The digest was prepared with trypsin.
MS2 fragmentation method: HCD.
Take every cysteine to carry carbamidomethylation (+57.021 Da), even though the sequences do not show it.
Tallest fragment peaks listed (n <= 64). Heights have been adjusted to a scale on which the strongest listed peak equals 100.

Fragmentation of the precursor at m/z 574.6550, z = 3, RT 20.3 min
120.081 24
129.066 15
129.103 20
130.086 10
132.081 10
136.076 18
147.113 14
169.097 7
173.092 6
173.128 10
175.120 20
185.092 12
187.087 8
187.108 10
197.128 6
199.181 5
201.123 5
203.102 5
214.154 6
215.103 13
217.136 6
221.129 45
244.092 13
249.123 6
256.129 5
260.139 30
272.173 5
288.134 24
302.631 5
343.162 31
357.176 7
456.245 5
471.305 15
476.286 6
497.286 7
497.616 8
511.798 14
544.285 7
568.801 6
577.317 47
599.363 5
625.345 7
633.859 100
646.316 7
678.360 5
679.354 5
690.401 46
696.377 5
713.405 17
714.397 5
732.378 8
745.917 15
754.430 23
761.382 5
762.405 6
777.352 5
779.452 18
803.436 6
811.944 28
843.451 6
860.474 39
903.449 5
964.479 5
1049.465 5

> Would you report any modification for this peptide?
Nope.

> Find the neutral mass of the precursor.
1720.943 Da, found by subtracting 1.00728 from the m/z and multiplying the difference by 3.

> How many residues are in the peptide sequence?
Length: 16 residues.

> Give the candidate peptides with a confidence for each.
VDQIIMSRPAGGPKPR
Estimated confidence: 0.99

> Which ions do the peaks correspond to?
- 175.120: y1
- 272.173: y2
- 779.452: y8
- 511.798: y10^2
- 577.317: y11^2
- 633.859: y12^2
- 690.401: y13^2
- 754.430: y14^2
- 811.944: y15^2
- 215.103: b2
- 343.162: b3
- 456.245: b4
- 568.801: y11-17^2
- 625.345: y12-17^2
- 745.917: y14-17^2
- 803.436: y15-17^2
- 187.108: a2
- 129.066: int(AG)
- 169.097: int(PA)
- 244.092: int(DQ)
- 357.176: int(DQI)

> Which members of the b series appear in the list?
b2, b3 and b4.